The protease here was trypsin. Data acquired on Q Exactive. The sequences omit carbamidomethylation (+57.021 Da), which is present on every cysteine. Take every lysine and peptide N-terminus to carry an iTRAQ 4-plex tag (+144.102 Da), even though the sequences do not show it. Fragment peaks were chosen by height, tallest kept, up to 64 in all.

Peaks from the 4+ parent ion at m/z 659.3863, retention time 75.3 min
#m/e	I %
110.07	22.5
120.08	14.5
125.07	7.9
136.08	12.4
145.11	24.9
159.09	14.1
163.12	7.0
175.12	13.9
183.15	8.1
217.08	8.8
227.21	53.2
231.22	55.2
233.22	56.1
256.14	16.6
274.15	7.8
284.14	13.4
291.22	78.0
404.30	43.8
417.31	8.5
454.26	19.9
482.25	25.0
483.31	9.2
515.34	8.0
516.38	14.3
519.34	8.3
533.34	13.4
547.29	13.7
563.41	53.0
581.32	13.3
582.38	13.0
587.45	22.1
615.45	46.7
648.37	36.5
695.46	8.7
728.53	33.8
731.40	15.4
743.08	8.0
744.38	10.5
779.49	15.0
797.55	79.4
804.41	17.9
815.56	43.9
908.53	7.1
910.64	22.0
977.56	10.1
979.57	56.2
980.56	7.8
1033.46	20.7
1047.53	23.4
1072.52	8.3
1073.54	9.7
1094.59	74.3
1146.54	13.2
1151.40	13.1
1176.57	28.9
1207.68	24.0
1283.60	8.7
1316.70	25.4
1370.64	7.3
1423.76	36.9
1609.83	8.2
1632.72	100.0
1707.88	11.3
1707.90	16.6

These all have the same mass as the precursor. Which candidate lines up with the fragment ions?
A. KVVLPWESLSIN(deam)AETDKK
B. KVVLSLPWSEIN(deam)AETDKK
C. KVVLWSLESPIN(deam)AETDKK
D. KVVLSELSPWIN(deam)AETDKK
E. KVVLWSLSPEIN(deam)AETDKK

The peptide is KVVLSLPWSEIN(deam)AETDKK (B). Ion matches (b and y): 11 for A, 14 for B, 11 for C, 12 for D and 11 for E.

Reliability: 0.99
Fragment assignments: whole tag at 145.11, immonium W at 159.09, int. SE at 217.08, int. PW-CO at 256.14, int. PW at 284.14, y1 at 291.22, b1 at 417.31, b2 at 516.38, y2 at 563.41, a3 at 587.45, b3 at 615.45, b4 at 728.53, y4 at 779.49, b5-H2O at 797.55, b5 at 815.56, y5 at 908.53, b6-H2O at 910.64, y6 at 979.57, y7 at 1094.59, y8 at 1207.68, y10 at 1423.76, y11 at 1609.83